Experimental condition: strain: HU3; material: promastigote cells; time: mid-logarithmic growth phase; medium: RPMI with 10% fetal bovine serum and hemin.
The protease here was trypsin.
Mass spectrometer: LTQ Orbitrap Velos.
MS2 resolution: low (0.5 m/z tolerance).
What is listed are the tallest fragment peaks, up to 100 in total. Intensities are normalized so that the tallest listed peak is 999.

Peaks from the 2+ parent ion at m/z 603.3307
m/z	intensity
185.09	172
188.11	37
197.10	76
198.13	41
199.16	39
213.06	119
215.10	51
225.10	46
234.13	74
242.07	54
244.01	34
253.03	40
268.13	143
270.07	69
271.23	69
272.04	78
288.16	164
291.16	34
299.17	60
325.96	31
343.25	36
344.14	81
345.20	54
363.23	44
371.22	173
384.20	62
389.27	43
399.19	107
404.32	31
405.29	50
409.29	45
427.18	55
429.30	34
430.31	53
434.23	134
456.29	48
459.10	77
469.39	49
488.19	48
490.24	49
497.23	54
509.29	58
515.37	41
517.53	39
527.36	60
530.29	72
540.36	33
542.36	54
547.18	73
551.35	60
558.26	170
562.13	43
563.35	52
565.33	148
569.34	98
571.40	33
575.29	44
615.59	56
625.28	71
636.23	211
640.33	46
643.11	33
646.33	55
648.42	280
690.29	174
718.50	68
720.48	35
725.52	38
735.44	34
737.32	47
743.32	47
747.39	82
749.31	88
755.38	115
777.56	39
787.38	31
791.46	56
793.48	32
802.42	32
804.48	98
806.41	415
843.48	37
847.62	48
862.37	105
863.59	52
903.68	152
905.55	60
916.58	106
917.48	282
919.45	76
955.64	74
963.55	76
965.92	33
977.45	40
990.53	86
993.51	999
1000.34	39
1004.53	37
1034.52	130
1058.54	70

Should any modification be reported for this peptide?
Modifications to report: none.

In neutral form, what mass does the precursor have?
1204.647 Da, where the mass equals 2 times (m/z − 1.00728).

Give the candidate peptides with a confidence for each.
VIMDVTIAESK
Certainty: 0.99

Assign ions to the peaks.
a2 185.09, b2 213.06, y2 234.13, b3 344.14, y3 363.23, y4 434.23, b4 459.10, b5 558.26, y6 648.42, y7 747.39, b8 843.48, y8 862.37, y9 993.51

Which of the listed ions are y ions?
y2, y3, y4, y6, y7, y8 and y9.

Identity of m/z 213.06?
The ion b2 accounts for m/z 213.06: the first 2 residues (VI), charge 1+.

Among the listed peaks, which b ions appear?
b2, b3, b4, b5 and b8.